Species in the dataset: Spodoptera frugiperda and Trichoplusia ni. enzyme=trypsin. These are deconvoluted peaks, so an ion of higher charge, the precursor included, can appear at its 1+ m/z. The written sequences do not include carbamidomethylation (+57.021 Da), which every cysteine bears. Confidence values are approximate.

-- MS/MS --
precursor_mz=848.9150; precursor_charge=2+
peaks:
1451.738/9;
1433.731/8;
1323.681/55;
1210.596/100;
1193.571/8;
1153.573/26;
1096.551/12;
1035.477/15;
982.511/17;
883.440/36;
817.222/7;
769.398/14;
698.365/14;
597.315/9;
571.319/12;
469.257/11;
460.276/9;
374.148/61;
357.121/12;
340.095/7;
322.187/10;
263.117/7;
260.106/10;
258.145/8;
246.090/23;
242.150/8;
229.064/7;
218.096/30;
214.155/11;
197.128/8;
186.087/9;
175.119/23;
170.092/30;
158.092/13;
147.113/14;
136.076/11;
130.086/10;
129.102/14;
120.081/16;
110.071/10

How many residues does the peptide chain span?
Its length is 15 residues.

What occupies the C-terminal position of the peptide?
R (arginine).

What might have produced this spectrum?
NMQLGGNVNATQFFR - secure

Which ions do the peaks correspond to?
* 120.08 = imm. F
* 158.09 = y1-NH3
* 175.12 = y1
* 186.09 = internal-NA
* 214.16 = internal-QL-CO
* 218.10 = a2
* 229.06 = b2-NH3
* 242.15 = internal-QL
* 246.09 = b2
* 260.11 = internal-MQ
* 322.19 = y2
* 357.12 = b3-NH3
* 374.15 = b3
* 469.26 = y3
* 597.32 = y4
* 698.37 = y5
* 769.40 = y6
* 883.44 = y7
* 982.51 = y8
* 1096.55 = y9
* 1153.57 = y10
* 1193.57 = y11-NH3
* 1210.60 = y11
* 1323.68 = y12
* 1433.73 = y13-H2O
* 1451.74 = y13

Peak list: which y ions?
y1, y2, y3, y4, y5, y6, y7, y8, y9, y10, y11, y12 and y13.